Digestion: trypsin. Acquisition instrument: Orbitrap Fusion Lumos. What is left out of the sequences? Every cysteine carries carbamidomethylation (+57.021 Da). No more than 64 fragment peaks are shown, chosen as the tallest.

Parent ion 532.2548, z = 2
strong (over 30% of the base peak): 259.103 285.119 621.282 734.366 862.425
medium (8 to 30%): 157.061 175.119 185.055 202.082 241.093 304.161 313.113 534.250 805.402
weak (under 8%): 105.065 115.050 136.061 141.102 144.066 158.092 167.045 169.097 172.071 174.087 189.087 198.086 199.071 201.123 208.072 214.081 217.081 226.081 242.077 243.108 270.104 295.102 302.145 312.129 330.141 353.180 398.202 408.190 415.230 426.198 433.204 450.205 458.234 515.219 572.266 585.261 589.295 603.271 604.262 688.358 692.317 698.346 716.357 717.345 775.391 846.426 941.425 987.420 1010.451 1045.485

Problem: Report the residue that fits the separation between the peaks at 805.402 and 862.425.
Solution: Observed 57.023, residue mass 57.021, matched to glycine (G).

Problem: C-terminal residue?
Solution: It is arginine (R).

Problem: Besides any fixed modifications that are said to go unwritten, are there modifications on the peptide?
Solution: None.

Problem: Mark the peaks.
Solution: 175.119 y(1) +R | 304.161 y(2) +E | 433.204 y(3) +E | 534.250 y(4) +T | 621.282 y(5) +S | 734.366 y(6) +L | 805.402 y(7) +A | 862.425 y(8) +G | 202.082 b(2) +SN | 259.103 b(3) +G | 330.141 b(4) +A | 158.092 y(1)-NH3 | 603.271 y(5)-H2O | 716.357 y(6)-H2O | 717.345 y(6)-NH3 | 185.055 b(2)-NH3 | 241.093 b(3)-H2O | 242.077 b(3)-NH3 | 312.129 b(4)-H2O | 313.113 b(4)-NH3 | 426.198 b(5)-NH3 | 174.087 a(2) | 302.145 a(4) | 172.071 int. NG | 189.087 int. ST | 201.123 int. LS | 243.108 int. NGA

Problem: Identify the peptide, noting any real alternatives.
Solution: SNGALSTEER (very strong)

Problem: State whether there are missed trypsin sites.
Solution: It has none.

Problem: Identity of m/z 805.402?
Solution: The peak at m/z 805.402 is y(7): the last 7 residues (ALSTEER), charge 1+.